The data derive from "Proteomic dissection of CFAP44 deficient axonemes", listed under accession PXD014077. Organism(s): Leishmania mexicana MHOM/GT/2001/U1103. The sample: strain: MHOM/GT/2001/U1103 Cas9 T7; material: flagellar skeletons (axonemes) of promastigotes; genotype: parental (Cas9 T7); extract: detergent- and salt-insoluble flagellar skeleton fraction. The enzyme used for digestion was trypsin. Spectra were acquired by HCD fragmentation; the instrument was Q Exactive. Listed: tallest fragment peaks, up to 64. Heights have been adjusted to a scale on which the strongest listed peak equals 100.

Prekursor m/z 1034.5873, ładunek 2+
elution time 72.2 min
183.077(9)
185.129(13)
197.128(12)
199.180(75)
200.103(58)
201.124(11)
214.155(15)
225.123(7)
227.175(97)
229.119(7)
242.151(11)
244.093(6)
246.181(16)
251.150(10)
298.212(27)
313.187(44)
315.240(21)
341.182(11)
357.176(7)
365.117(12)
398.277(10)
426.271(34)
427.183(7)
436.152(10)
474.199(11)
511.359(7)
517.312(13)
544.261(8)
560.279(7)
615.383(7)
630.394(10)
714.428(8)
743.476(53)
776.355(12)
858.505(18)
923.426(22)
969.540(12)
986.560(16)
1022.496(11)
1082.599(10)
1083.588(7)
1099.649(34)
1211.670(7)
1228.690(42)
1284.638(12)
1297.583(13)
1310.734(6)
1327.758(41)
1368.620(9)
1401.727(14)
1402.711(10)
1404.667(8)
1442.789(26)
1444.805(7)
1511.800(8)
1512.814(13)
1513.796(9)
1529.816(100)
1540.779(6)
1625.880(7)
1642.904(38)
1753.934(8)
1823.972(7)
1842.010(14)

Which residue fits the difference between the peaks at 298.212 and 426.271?
A gap of 128.059 fits glutamine (Q), residue mass 128.059.

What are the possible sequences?
LLAQISDVELQDLLRDVK
Match probability: 0.99

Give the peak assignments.
y2 +VK	246.181
y4 +RD	517.312
y5 +L	630.394
y6 +L	743.476
y7 +D	858.505
y8 +Q	986.560
y9 +L	1099.649
y10 +E	1228.690
y11 +V	1327.758
y12 +D	1442.789
y13 +S	1529.816
y14 +I	1642.904
y16 +AQ	1842.010
b2 +LL	227.175
b3 +A	298.212
b4 +Q	426.271
y10-NH3	1211.670
y11-NH3	1310.734
y13-H2O	1511.800
y14-NH3	1625.880
y15-NH3	1753.934
y16-H2O	1823.972
a2	199.180
a4	398.277
internal-LA	185.129
internal-AQ	200.103
internal-IS	201.124
internal-QI-CO	214.155
internal-VE	229.119
internal-QI	242.151
internal-QD	244.093
internal-LAQ	313.187
internal-LQD	357.176
y13-H2O isotope	1512.814

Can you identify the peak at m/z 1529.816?
The m/z 1529.816 peak is y13, meaning the last 13 residues (SDVELQDLLRDVK), charge 1+.